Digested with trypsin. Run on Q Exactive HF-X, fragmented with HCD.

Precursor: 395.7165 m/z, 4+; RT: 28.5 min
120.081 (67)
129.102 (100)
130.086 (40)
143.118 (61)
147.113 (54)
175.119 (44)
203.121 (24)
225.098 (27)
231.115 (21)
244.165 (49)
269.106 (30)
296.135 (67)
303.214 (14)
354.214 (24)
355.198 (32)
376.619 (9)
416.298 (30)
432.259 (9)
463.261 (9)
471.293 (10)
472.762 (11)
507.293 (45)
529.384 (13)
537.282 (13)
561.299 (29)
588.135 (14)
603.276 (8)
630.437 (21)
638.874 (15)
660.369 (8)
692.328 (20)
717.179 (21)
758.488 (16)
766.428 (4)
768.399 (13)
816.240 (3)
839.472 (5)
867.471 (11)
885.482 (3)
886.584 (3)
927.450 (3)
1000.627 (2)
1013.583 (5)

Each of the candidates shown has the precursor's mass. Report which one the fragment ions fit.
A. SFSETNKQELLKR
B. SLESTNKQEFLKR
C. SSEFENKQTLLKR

C
Matched b and y ions: 4 for A, 3 for B and 8 for C.

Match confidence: secure, 99%
Fragment matches:
imm(F) 120.081
y1 175.119
y2 303.214
y3 416.298
int. KQTL 471.293
y4 529.384
y10(2+) 638.874
y6 758.488
y7 886.584
y8 1000.627